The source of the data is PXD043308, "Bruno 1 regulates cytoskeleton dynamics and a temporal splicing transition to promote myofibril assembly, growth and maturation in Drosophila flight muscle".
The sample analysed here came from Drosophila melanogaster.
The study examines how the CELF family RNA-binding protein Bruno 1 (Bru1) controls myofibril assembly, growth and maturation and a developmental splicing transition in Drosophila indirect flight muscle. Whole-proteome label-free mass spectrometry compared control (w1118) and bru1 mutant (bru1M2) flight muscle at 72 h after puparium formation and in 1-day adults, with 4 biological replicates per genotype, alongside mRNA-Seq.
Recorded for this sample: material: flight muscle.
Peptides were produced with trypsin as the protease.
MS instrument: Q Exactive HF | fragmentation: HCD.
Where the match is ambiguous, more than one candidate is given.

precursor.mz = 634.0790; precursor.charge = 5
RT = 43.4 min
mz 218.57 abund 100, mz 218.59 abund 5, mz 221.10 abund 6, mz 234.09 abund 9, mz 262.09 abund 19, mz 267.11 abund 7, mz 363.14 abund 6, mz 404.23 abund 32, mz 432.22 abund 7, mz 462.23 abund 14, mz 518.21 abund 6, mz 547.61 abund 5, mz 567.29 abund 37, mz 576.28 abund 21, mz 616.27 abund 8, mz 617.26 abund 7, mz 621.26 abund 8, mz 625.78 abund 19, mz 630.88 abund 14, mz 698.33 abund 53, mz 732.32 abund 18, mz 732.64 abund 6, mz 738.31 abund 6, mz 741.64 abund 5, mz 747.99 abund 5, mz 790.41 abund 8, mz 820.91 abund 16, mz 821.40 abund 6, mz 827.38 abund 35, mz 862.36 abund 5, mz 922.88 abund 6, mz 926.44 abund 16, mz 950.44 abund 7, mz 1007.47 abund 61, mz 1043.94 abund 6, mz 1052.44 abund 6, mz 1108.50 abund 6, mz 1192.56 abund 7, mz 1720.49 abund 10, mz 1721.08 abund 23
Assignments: 404.23 y3; 567.29 y4; 698.33 y5; 827.38 y6; 926.44 y7; 1192.56 y9; 518.21 b4; 1052.44 b8; 621.26 b14+++; 363.14 b3-H2O; 922.88 b14-NH3++; 1043.94 b16-NH3++
Peptide call: ENHHSFYHEHNYEHIEHVEMYTQR (confidence 0.90)
Bonds covered: 9 of 23; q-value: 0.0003; Protein match: Larval serum protein 2 (Lsp2, Q24388); Residues: 311-334; Residues the ladder does not order: E1-H4, S5-H8, E9-H14, E16-H17, T22-R24
Looks chimeric with: C[Carbamidomethyl]TGC[Carbamidomethyl]TINWEK (2+, m/z 634.78): 262.09 b2; 462.23 y3; 576.28 y4; 790.41 y6; 1007.47 y8